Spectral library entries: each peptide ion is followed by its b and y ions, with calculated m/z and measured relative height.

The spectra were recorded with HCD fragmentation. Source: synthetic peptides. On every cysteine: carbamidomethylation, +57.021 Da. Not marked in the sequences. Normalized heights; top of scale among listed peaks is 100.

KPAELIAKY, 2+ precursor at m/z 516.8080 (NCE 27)
-----
- (182.08 23) "y1"
- (226.15 7) "b2"
- (297.19 3) "b3"
- (310.18 27) "y2"
- (381.21 12) "y3"
- (426.27 10) "b8(2+)"
- (452.76 25) "y8(2+)"
- (494.30 5) "y4"
- (539.32 10) "b5"
- (607.38 4) "y5"
- (652.40 38) "b6"
- (723.44 100) "b7"
- (736.42 5) "y6"
- (807.46 14) "y7"
- (851.53 16) "b8"
- (904.51 51) "y8"
-----

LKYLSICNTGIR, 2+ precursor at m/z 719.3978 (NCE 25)
-----
- (175.12 6) "y1"
- (242.19 45) "b2"
- (288.20 2) "y2"
- (345.22 4) "y3"
- (405.25 30) "b3"
- (446.27 3) "y4"
- (517.28 1) "y9(2+)"
- (518.33 14) "b4"
- (560.32 7) "y5"
- (598.81 6) "y10(2+)"
- (605.37 6) "b5"
- (662.86 30) "y11(2+)"
- (718.45 7) "b6"
- (720.35 31) "y6"
- (833.43 22) "y7"
- (878.48 3) "b7"
- (920.46 74) "y8"
- (992.52 1) "b8"
- (1033.55 50) "y9"
- (1093.57 1) "b9"
- (1150.59 1) "b10"
- (1196.61 100) "y10"
- (1263.68 2) "b11"
-----

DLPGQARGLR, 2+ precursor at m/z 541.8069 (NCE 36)
-----
- (175.12 13) "y1"
- (229.12 3) "b2"
- (286.68 1) "y5(2+)"
- (288.20 1) "y2"
- (345.22 4) "y3"
- (350.71 1) "y6(2+)"
- (379.23 1) "y7(2+)"
- (427.75 55) "y8(2+)"
- (484.29 100) "y9(2+)"
- (572.36 1) "y5"
- (700.42 1) "y6"
- (738.39 1) "b7"
- (757.44 3) "y7"
- (854.50 8) "y8"
- (908.49 3) "b9"
-----

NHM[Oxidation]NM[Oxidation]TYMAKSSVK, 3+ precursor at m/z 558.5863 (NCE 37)
-----
- (147.11 75) "y1"
- (246.18 23) "y2"
- (252.11 78) "b2"
- (420.25 55) "y4"
- (513.19 31) "b4"
- (548.34 29) "y5"
- (619.38 83) "y6"
- (750.42 100) "y7"
- (761.27 24) "b6"
- (913.48 46) "y8"
-----

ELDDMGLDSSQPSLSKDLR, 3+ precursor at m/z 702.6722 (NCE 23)
-----
- (243.13 7) "b2"
- (288.20 11) "y2"
- (309.68 1) "y5(2+)"
- (358.16 1) "b3"
- (458.27 10) "y8(2+)"
- (473.19 3) "b4"
- (522.30 2) "y9(2+)"
- (531.32 1) "y4"
- (565.81 4) "y10(2+)"
- (604.23 3) "b5"
- (609.33 12) "y11(2+)"
- (661.25 1) "b6"
- (666.84 46) "y12(2+)"
- (723.38 16) "y13(2+)"
- (751.89 100) "y14(2+)"
- (774.33 2) "b7"
- (817.41 18) "y15(2+)"
- (874.93 14) "y16(2+)"
- (909.91 2) "b17(2+)"
- (915.53 8) "y8"
- (932.44 40) "y17(2+)"
- (988.98 1) "y18(2+)"
-----

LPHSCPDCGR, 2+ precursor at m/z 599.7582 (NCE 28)
-----
- (175.12 1) "y1"
- (211.14 2) "b2"
- (348.20 4) "b3"
- (392.17 6) "y3"
- (435.24 1) "b4"
- (494.69 100) "y8(2+)"
- (543.22 28) "y9(2+)"
- (595.27 1) "b5"
- (604.25 6) "y5"
- (764.28 6) "y6"
- (807.35 2) "b7"
- (851.31 13) "y7"
- (988.37 8) "y8"
- (1024.40 1) "b9"
- (1085.43 1) "y9"
-----